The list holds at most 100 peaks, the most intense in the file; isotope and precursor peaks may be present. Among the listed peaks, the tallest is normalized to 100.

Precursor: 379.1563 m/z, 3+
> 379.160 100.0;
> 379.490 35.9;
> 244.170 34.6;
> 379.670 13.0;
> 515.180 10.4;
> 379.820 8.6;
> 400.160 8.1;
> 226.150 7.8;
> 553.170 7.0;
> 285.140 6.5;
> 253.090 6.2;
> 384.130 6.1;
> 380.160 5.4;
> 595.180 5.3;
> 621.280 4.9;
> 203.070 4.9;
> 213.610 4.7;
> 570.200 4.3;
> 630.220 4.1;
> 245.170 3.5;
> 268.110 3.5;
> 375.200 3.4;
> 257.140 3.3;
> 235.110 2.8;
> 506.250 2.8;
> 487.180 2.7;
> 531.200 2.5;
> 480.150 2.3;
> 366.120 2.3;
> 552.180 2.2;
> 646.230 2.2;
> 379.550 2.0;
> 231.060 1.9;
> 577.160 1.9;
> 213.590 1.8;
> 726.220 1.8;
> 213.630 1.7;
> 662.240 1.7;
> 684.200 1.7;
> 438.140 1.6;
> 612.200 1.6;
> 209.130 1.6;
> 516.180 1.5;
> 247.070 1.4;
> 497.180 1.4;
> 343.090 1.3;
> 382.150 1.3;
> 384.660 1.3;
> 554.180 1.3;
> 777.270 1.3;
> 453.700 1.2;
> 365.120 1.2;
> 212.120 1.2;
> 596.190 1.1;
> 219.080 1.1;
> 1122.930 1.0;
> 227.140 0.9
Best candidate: DDFHDMMPK (prob. 0.98)
Mods: none | Formula: C48H70N12O16S2 | Mass error: -0.3 ppm | Share of listed intensity explained: 49% | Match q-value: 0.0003 | Specificity: one end was not made by the enzyme | Residues the ladder does not order: F3-H4, P8-K9
Assignments:
a2 203.070
y2-NH3 227.140
b2 231.060
y2 244.170
y3 375.200
prec+++ 379.160
b4-H2O 497.180
y4 506.250
b4 515.180
b4 isotope 516.180
b5-H2O 612.200
y5 621.280
b5 630.220

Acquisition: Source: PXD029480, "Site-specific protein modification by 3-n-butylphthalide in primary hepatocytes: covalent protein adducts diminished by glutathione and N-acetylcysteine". Organism of origin: Rattus norvegicus. Digestion protease: trypsin. Mass spectrometer: Q Exactive HF-X.